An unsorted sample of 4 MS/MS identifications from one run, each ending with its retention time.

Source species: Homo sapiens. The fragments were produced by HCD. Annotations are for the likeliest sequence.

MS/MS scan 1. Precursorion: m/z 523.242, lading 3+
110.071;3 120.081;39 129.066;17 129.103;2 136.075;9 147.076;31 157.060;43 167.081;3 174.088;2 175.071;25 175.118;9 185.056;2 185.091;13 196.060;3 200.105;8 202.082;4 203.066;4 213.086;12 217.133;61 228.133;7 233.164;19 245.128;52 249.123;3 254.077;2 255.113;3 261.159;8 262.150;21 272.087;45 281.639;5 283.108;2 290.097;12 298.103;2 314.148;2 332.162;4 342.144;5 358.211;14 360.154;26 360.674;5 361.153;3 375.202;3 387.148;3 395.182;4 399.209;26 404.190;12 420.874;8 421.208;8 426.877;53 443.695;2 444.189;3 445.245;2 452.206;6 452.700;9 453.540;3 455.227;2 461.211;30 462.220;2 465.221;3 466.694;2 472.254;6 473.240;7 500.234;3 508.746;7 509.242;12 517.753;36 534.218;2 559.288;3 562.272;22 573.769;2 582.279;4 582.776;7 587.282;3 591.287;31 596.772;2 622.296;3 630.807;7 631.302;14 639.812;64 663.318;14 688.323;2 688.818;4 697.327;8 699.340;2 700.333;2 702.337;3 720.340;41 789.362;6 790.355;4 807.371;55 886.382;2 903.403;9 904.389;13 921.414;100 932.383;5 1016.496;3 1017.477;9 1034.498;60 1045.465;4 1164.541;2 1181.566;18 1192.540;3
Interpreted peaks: 110.071 imm(H), 120.081 imm(F), 136.075 imm(Y), 147.076 a2, 157.060 b2-H2O, 174.088 int(NS-CO), 175.071 b2, 175.118 y1, 185.056 int(SD-H2O), 185.091 int(DP-CO), 202.082 int(NS), 203.066 int(SD), 213.086 int(DP), 217.133 int(PF-CO), 228.133 int(LN), 233.164 int(FL-CO), 245.128 int(PF), 261.159 int(FL), 262.150 y2, 272.087 b3-H2O, 281.639 y4(2+), 290.097 b3, 332.162 y5(2+), 358.211 int(PFL), 360.154 int(DPF), 360.674 y6(2+), 375.202 int(FLN), 387.148 b4, 395.182 y7-H2O(2+), 399.209 y3, 404.190 y7(2+), 426.877 y11(3+), 452.206 y8-H2O(2+), 452.700 y8-NH3(2+), 461.211 y8(2+), 465.221 y12(3+), 472.254 int(PFLN), 473.240 int(DPFL), 508.746 y9-H2O(2+), 509.242 y9-NH3(2+), 517.753 y9(2+), 534.218 b5, 559.288 int(PFLNS), 562.272 y4, 582.279 y10-H2O(2+), 582.776 y10-NH3(2+), 591.287 y10(2+), 630.807 y11-H2O(2+), 631.302 y11-NH3(2+), 639.812 y11(2+), 663.318 y5, 688.323 y12-H2O(2+), 688.818 y12-NH3(2+), 697.327 y12(2+), 720.340 y6, 789.362 y7-H2O, 807.371 y7, 903.403 y8-H2O, 904.389 y8-NH3, 921.414 y8, 1016.496 y9-H2O, 1017.477 y9-NH3, 1034.498 y9, 1164.541 y10-NH3, 1181.566 y10
Plausible peptides:
1) SSDPFLNSGTYHSR: 0.99
tR = 32.2 min

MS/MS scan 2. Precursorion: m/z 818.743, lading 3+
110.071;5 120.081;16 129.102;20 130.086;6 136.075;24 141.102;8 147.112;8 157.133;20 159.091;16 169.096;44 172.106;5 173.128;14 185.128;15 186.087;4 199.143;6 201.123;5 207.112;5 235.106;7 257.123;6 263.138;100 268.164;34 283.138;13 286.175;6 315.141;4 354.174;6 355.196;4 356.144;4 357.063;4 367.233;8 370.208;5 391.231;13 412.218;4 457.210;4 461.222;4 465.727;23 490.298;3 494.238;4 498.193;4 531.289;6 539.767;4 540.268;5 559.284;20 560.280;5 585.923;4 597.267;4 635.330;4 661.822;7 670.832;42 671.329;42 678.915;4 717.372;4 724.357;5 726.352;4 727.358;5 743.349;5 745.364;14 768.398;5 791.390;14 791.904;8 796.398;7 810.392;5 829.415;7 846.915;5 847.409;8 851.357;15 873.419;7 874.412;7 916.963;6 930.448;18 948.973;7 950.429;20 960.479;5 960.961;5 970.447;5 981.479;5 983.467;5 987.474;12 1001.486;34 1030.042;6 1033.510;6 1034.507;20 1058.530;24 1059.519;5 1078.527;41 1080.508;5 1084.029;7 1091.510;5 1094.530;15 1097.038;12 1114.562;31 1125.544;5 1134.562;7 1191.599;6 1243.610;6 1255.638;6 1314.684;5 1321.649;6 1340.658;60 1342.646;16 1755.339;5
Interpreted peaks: 110.071 imm(H), 120.081 imm(F), 141.102 a2, 157.133 int(AL-CO), 159.091 imm(W), 169.096 b2, 185.128 int(AL), 186.087 int(QG), 257.123 int(QGA), 263.138 y2, 268.164 b3, 283.138 int(PGQ), 315.141 int(WQ), 354.174 int(PGQA), 355.196 b4, 370.208 int(QGAL), 391.231 y3, 412.218 b5, 490.298 y4, 531.289 a6, 559.284 b6, 661.822 y13-H2O(2+), 670.832 y13(2+), 671.329 y13(2+) isotope, 717.372 a7, 727.358 b7-H2O, 745.364 b7, 791.390 y16(2+), 829.415 y7, 846.915 y17-NH3(2+), 847.409 y17-NH3(2+) isotope, 873.419 b8, 930.448 b9, 970.447 y9-NH3, 983.467 b10-H2O, 987.474 y9, 1001.486 b10, 1058.530 y10, 1114.562 b11, 1134.562 y22-H2O(2+), 1243.610 y12, 1340.658 y13
Plausible peptides:
1) PAVSGFWQGALPGQAGTSHDVKPF: 0.99
tR = 49.6 min

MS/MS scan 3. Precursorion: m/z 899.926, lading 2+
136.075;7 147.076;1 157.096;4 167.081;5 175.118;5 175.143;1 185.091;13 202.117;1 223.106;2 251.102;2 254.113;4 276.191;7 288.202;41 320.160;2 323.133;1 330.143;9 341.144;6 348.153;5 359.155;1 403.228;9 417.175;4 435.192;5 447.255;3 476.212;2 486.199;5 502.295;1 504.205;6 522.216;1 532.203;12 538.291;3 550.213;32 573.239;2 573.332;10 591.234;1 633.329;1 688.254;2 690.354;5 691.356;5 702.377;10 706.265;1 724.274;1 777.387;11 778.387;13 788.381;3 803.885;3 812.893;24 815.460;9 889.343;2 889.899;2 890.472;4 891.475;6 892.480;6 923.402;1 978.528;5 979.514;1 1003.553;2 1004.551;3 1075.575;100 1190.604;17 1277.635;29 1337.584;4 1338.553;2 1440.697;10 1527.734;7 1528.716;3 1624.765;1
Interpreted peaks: 136.075 imm(Y), 147.076 a2, 157.096 int(SP-CO), 167.081 int(SP-H2O), 175.118 y1, 185.091 int(SP), 223.106 int(SY-CO), 251.102 int(SY), 254.113 b3-H2O, 288.202 y2, 330.143 int(PSY-H2O), 341.144 b4-H2O, 348.153 int(PSY), 359.155 b4, 403.228 y3, 502.295 y4, 504.205 b5-H2O, 522.216 b5, 538.291 y9(2+), 550.213 int(PSYSD), 573.332 y5, 591.234 b6-H2O, 702.377 y6, 706.265 b7-H2O, 724.274 b7, 803.885 y14-H2O(2+), 812.893 y14(2+), 815.460 y7, 978.528 y8, 1075.575 y9, 1190.604 y10, 1277.635 y11, 1440.697 y12, 1527.734 y13
Plausible peptides:
1) SSPSYSDPYLEAVDIR: 0.99
tR = 43.2 min

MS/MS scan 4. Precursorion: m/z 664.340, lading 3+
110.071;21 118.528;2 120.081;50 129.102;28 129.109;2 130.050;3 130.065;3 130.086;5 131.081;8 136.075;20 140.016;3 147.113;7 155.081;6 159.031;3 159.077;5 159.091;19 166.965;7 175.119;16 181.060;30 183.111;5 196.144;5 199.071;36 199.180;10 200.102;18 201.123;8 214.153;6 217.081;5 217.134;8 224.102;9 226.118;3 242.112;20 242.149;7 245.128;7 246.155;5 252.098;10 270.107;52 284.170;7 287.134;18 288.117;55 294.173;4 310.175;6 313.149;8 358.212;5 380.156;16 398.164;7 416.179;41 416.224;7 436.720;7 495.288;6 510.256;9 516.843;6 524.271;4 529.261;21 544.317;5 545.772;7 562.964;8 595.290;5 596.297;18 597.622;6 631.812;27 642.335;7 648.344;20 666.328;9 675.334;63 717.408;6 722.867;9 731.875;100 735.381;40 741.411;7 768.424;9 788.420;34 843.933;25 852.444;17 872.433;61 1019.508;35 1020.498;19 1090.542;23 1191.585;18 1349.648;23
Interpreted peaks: 110.071 imm(H), 120.081 imm(F), 130.050 b1, 131.081 int(SA-CO), 159.077 int(SA), 175.119 y1, 183.111 int(IS-H2O), 199.071 b2-H2O, 200.102 int(AQ), 201.123 int(IS), 214.153 int(QI-CO), 217.081 b2, 242.149 int(QI), 246.155 y2, 270.107 b3-H2O, 287.134 int(SAQ), 288.117 b3, 398.164 b4-H2O, 416.179 b4, 436.720 y8(2+), 510.256 y9(2+), 529.261 b5, 545.772 y10(2+), 596.297 y11(2+), 631.812 y12(2+), 642.335 b6, 648.344 y6, 666.328 y13-H2O(2+), 675.334 y13(2+), 722.867 y14-H2O(2+), 731.875 y14(2+), 735.381 y7, 788.420 y15(2+), 843.933 y16-NH3(2+), 852.444 y16(2+), 872.433 y8, 1019.508 y9, 1090.542 y10, 1191.585 y11, 1349.648 y13
Plausible peptides:
1) (ac)-SSAQIISATAFHSSMALAR: 0.99
tR = 57.4 min